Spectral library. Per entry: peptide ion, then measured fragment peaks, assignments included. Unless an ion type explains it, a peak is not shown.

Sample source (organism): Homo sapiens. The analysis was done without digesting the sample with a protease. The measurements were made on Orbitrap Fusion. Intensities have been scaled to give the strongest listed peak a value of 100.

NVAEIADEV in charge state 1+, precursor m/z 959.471
171.113	6	internal VA
173.092	3	internal AE-CO
185.129	4	internal IA
186.124	59	a2
187.072	7	internal AD
201.087	31	internal AE
214.119	100	b2
215.139	5	internal EI-CO
217.082	4	internal DE-CO
225.124	3	internal EI-H2O
229.119	9	y2-H2O
243.134	6	internal EI
245.077	15	internal DE
257.161	5	a3
285.156	72	b3
296.161	7	internal AEI-H2O
300.156	26	internal VAE
314.171	29	internal AEI
316.115	12	internal ADE
344.146	3	y3-H2O
362.156	4	y3
385.209	6	internal AEIA
386.204	15	a4
396.189	5	b4-H2O
397.172	18	b4-NH3
414.199	95	b4
415.182	4	y4-H2O
429.199	10	internal EIAD
499.289	7	a5
509.274	3	b5-H2O
510.257	5	b5-NH3
527.283	12	b5
598.321	6	b6
Reliability: 0.99

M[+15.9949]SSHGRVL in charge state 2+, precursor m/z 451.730
110.071	14	imm. H
132.102	2	y1
171.077	4	b2-CH4SO
197.104	5	internal SH-CO
207.080	8	a2
214.130	3	internal GR
217.064	2	b2-H2O
225.098	6	internal SH
231.171	2	y2
235.075	10	b2
282.120	3	internal SHG
304.099	2	b3-H2O
325.691	4	y6-H2O++
336.648	6	b6++
351.188	3	internal HGR
378.212	10	y7++
387.272	4	y3
438.222	4	internal SHGR
444.294	70	y4
564.324	4	y5-NH3
581.353	100	y5
650.373	5	y6-H2O
651.362	2	y6-NH3
668.385	81	y6
707.356	5	b7-CH4SO
737.408	16	y7-H2O
755.417	38	y7
Reliability: 0.99